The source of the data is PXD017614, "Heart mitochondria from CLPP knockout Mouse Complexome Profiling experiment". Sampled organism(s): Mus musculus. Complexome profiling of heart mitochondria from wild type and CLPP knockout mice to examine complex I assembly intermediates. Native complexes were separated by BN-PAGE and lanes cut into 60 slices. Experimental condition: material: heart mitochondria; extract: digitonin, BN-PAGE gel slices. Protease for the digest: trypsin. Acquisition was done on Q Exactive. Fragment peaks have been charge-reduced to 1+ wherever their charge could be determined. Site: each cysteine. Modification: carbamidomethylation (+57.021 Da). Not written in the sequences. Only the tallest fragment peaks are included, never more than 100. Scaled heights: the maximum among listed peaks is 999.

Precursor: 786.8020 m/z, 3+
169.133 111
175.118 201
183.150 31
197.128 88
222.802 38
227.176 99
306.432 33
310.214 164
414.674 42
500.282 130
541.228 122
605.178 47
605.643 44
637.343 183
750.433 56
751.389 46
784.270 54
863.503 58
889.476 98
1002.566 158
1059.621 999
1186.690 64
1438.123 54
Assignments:
ion	m/z
y1 +R	175.118
y4 +PID	500.282
y5 +H	637.343
y6 +I	750.433
y7 +I	863.503
y9 +PV	1059.621
b8	889.476
b9 +L	1002.566
b11 +LA	1186.690
internal PV-CO	169.133
internal PV	197.128
internal LL	227.176
internal IPV	310.214
Candidates:
- KWTTTTLGLLAIPVIIHPIDR	90%
PTMs: none; Molecular formula: C111H184N28O28; Theoretical neutral mass: 2357.3835 Da; Error: +0.3 ppm; Share of listed intensity explained: 83%; Bond coverage: 9 of 20; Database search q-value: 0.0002; Protein match: Mitochondrial fission process protein 1 (Mtfp1, Q9CRB8)